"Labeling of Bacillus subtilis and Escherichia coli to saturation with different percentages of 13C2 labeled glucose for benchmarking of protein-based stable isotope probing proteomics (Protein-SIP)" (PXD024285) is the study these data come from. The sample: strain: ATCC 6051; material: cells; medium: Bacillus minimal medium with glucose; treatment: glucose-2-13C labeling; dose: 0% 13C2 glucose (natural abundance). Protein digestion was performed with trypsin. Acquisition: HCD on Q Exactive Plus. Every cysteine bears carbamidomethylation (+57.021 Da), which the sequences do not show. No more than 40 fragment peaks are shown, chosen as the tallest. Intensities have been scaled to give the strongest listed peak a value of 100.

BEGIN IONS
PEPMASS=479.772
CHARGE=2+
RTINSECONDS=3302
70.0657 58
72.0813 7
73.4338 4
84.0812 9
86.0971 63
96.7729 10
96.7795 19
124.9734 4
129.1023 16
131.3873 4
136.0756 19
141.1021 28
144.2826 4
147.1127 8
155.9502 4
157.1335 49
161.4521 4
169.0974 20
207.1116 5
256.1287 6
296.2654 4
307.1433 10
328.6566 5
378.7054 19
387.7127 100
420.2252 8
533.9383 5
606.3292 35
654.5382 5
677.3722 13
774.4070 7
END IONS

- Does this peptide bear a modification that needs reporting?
  No, there is none to report.

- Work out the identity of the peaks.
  {"y1": 147.1127, "y2": 307.1433, "y3": 420.2252, "y5": 606.3292, "y6": 677.3722, "y7": 774.4070, "y7++": 387.7127, "y1-H2O": 129.1023, "y7-H2O++": 378.7054, "a2": 157.1335, "PA-CO internal": 141.1021, "PA internal": 169.0974, "PAS internal": 256.1287, "P immonium": 70.0657, "V immonium": 72.0813, "K-NH3 immonium": 84.0812, "L/I immonium": 86.0971}

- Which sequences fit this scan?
  AIPASVICK
Confidence: 99%